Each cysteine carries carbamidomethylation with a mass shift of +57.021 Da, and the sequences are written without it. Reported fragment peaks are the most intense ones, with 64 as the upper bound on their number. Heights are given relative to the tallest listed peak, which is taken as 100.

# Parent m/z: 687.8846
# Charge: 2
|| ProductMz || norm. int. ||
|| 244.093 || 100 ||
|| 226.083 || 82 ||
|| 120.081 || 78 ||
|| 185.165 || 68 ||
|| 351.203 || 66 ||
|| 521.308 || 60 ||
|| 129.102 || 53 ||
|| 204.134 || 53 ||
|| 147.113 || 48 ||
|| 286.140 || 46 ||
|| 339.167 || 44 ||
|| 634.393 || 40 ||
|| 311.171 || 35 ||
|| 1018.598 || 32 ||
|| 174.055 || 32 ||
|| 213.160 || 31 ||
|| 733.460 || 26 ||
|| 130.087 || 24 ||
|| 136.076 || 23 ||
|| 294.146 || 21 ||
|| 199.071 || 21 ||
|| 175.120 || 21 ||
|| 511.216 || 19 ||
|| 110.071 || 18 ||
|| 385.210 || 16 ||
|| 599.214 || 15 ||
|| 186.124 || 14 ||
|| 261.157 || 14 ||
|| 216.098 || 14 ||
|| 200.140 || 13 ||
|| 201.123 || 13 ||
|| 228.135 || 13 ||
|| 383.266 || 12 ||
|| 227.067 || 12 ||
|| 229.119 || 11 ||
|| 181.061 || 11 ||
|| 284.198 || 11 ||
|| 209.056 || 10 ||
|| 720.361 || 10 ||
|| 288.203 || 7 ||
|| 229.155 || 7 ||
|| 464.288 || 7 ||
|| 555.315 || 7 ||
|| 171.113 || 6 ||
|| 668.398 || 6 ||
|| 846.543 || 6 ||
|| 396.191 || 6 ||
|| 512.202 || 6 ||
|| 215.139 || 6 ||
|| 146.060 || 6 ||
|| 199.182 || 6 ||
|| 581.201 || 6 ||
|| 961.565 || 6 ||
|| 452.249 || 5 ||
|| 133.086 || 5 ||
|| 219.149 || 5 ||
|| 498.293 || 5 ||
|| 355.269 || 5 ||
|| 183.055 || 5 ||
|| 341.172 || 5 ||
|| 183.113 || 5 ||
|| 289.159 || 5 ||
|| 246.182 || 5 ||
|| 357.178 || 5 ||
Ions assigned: 147.113 is y1, 204.134 is y2, 351.203 is y3, 464.288 is y4, 521.308 is y5, 634.393 is y6, 733.460 is y7, 846.543 is y8, 961.565 is y9, 1018.598 is y10, 244.093 is b2, 357.178 is b3, 129.102 is y1-H2O, 130.087 is y1-NH3, 186.124 is y2-H2O, 226.083 is b2-H2O, 227.067 is b2-NH3, 339.167 is b3-H2O, 396.191 is b4-H2O, 511.216 is b5-H2O, 512.202 is b5-NH3, 216.098 is a2, 171.113 is internal IG, 185.165 is internal IV-CO, 200.140 is internal NI-CO, 201.123 is internal DI-CO, 213.160 is internal IV, 228.135 is internal NI, 229.119 is internal DI, 261.157 is internal LF, 284.198 is internal IGL, 286.140 is internal IGD, 383.266 is internal IVIG, 385.210 is internal GDIV, 120.081 is imm F
Top candidate: ENIGDIVIGLFGK (confidence 0.99)
Mods: none; Molecular formula: C63H103N15O19; Theoretical neutral mass: 1373.7555 Da; Matched intensity: 77%; Cleavages seen: 11 of 12; Protein: Peptidyl-prolyl cis-trans isomerase (LOC118266399, A0A2H1VPI2); Location: 41-53; Species: Spodoptera frugiperda; Measured neutral mass: 1373.755 Da

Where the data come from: Species in the dataset: Spodoptera frugiperda and Trichoplusia ni. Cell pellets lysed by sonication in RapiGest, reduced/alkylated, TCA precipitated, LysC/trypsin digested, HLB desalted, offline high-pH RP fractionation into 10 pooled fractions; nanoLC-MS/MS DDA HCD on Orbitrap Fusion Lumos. Sample details: strain: Sf21; material: cells; extract: tryptic peptides, high pH reversed-phase prefractionated; method: MaxQuant Andromeda peak list, HCD FTMS. The protease used was trypsin. Fragment peaks have been charge-reduced to 1+ wherever their charge could be determined.